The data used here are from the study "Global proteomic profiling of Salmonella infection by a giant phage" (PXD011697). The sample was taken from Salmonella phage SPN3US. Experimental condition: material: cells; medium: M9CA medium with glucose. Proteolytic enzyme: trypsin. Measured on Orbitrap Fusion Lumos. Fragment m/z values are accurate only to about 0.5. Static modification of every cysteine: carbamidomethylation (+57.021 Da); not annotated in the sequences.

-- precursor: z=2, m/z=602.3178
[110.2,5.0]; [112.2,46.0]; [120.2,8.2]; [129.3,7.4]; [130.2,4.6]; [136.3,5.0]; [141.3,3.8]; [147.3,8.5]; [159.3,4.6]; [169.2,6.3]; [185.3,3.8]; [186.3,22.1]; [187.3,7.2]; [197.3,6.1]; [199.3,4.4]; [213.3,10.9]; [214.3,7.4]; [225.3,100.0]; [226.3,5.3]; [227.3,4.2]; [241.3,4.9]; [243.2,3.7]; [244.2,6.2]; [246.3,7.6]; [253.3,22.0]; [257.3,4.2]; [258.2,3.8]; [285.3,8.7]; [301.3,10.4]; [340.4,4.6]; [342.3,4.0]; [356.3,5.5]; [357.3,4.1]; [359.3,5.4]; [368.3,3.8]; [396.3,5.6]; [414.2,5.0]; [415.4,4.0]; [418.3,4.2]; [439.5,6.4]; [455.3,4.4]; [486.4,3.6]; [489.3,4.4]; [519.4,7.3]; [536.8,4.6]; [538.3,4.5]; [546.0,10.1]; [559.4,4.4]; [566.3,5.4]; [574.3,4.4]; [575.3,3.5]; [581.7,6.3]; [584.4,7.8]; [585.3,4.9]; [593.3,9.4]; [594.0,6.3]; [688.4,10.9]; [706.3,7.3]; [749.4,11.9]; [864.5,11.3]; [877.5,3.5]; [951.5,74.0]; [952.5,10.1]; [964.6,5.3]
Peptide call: (+26.02)-LLSDTECLVK
Probability: 80%
Observed mass: 1202.621 Da
Peak annotations: 112.2 a1, 129.3 y1-H2O, 147.3 y1, 225.3 a2, 246.3 y2, 253.3 b2, 340.4 b3, 359.3 y3, 455.3 b4, 519.4 y4, 538.3 b5-H2O, 593.3 parent-H2O++, 749.4 y6, 864.5 y7, 951.5 y8, 952.5 y8 iso1